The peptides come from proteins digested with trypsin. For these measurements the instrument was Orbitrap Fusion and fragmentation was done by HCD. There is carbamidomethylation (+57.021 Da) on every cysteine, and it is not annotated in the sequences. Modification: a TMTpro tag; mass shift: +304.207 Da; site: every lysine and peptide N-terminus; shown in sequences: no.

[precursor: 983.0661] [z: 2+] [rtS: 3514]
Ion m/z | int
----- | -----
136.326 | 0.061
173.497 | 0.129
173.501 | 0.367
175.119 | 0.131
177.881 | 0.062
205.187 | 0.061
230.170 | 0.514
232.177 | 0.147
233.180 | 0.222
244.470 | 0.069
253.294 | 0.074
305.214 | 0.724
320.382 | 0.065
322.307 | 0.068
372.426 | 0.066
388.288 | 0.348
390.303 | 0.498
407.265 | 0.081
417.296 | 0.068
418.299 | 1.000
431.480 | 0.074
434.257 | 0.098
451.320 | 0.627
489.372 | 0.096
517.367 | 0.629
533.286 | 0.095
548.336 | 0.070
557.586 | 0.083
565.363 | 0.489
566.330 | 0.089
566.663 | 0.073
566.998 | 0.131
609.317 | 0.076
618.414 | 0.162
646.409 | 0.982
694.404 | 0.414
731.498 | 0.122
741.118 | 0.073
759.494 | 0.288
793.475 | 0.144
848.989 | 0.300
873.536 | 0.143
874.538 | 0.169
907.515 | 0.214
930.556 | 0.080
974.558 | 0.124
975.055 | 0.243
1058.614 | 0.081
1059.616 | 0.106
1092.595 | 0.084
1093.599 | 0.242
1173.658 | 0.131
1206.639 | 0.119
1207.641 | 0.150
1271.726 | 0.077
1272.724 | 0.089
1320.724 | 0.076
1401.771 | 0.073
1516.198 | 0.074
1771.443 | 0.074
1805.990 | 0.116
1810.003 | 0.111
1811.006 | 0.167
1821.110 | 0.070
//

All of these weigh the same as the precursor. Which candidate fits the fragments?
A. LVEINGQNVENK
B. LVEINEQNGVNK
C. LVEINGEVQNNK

Option A, LVEINGQNVENK. b and y ions that find a matching peak: 15 for A, 9 for B and 11 for C.

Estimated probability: 0.99
Fragment assignments: 451.320 -> y_1, 565.363 -> y_2, 694.404 -> y_3, 793.475 -> y_4, 907.515 -> y_5, 1092.595 -> y_7, 1206.639 -> y_8, 418.299 -> b_1, 517.367 -> b_2, 646.409 -> b_3, 759.494 -> b_4, 873.536 -> b_5, 930.556 -> b_6, 1058.614 -> b_7, 1271.726 -> b_9, 548.336 -> y_2-NH3, 390.303 -> a_1, 489.372 -> a_2, 618.414 -> a_3, 731.498 -> a_4, 974.558 -> parent-NH3^2, 305.214 -> whole tag, 975.055 -> parent-NH3^2 iso1, 1059.616 -> b_7 iso1, 1207.641 -> y_8 iso1, 1272.724 -> b_9 iso1